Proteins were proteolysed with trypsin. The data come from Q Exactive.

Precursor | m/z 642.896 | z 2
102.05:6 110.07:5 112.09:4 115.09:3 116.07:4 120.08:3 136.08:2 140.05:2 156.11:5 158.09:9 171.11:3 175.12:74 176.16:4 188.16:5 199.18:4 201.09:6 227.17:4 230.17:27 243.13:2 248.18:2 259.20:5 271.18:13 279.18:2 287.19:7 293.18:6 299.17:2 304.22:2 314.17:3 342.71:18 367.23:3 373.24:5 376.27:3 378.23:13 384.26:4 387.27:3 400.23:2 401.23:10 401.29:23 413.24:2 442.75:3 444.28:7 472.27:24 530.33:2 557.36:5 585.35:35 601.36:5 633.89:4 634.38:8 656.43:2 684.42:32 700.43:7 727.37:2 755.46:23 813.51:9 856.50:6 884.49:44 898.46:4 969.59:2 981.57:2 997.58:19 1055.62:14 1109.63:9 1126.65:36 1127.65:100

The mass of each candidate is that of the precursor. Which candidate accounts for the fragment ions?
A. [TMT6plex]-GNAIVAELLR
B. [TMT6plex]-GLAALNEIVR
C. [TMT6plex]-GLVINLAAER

Select A ([TMT6plex]-GNAIVAELLR).

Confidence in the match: firm
Peak labels:
175.12: y1
401.29: y3
530.33: y4
601.36: y5
700.43: y6
813.51: y7
287.19: b1
401.23: b2
472.27: b3
585.35: b4
684.42: b5
755.46: b6
884.49: b7
997.58: b8
158.09: y1-NH3
271.18: y2-NH3
384.26: y3-NH3
981.57: y9-NH3
259.20: a1
373.24: a2
444.28: a3
557.36: a4
656.43: a5
856.50: a7
969.59: a8
633.89: parent-H2O++
634.38: parent-NH3++
171.11: internal VA
199.18: internal LL-CO
201.09: internal AE
227.17: internal LL
243.13: internal EL
299.17: internal NAI
314.17: internal AEL
413.24: internal IVAE
102.05: imm(E)
112.09: imm(R-NH3)
230.17: whole tag